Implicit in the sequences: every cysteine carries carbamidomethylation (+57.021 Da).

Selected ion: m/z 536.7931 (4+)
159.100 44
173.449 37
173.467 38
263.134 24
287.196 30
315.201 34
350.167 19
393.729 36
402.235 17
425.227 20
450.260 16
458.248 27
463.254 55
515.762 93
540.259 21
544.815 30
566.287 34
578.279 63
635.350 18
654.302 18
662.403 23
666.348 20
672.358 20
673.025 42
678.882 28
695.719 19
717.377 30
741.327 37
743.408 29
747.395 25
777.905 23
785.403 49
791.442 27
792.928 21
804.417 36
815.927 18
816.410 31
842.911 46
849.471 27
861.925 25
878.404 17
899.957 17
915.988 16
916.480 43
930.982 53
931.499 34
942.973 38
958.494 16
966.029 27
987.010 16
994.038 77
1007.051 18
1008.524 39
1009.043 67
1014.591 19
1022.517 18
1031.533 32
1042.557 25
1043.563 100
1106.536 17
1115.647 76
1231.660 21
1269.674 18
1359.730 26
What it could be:
1. LTVPYVPQVTDEDRLSRR (firm)
Molecular formula: C93H154N28O30
Monoisotopic mass: 2143.1386 Da
Mass error: +2.2 ppm
Matched intensity: 27%
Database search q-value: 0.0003
Peak labels:
159.100 44 z1
173.449 37 ?
173.467 38 ?
263.134 24 ?
287.196 30 ?
315.201 34 z2
350.167 19 ?
393.729 36 z6 2+
402.235 17 z3
425.227 20 ?
450.260 16 ?
458.248 27 z7 2+
463.254 55 ?
515.762 93 z8 2+
540.259 21 ?
544.815 30 ?
566.287 34 z9 2+
578.279 63 ?
635.350 18 ?
654.302 18 ?
662.403 23 ?
666.348 20 ?
672.358 20 z17 3+
673.025 42 ?
678.882 28 ?
695.719 19 ?
717.377 30 ?
741.327 37 ?
743.408 29 ?
747.395 25 ?
777.905 23 z13 2+
785.403 49 ?
791.442 27 ?
792.928 21 ?
804.417 36 ?
815.927 18 c14 2+
816.410 31 ?
842.911 46 ?
849.471 27 ?
861.925 25 ?
878.404 17 ?
899.957 17 ?
915.988 16 c16 2+
916.480 43 ?
930.982 53 ?
931.499 34 ?
942.973 38 ?
958.494 16 ?
966.029 27 ?
987.010 16 ?
994.038 77 c17 2+
1007.051 18 ?
1008.524 39 ?
1009.043 67 ?
1014.591 19 c9
1022.517 18 ?
1031.533 32 ?
1042.557 25 ?
1043.563 100 ?
1106.536 17 ?
1115.647 76 c10
1231.660 21 ?
1269.674 18 ?
1359.730 26 c12

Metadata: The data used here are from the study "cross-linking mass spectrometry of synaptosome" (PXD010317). Sample organism: Mus musculus. Protease used: trypsin. Acquired on LTQ Orbitrap Elite with ETD.